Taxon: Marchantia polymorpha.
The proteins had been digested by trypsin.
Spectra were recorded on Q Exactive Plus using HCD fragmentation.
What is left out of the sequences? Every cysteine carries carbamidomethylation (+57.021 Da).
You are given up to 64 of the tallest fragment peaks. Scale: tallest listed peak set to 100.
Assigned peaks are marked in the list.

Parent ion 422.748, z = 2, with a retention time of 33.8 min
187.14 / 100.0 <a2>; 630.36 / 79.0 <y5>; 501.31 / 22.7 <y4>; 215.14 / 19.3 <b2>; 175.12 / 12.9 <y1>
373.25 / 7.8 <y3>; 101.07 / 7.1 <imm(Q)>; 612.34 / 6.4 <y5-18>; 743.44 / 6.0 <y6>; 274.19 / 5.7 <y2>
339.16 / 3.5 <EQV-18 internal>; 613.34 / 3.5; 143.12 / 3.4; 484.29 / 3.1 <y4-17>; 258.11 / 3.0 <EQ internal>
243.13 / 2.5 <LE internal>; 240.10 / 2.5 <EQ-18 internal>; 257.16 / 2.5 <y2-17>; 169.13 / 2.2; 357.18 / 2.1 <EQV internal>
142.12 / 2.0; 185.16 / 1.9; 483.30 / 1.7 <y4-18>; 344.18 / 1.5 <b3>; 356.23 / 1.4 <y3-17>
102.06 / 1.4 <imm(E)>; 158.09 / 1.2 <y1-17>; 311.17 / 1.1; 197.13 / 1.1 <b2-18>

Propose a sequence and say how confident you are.
TLEQVVR
Assignment confidence: 0.99
Lower-ranked matches: none

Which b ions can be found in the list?
b2 and b3.

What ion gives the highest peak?
The annotation at m/z 187.14 is a2, which stands for the first 2 residues (TL), charge 1+, minus CO.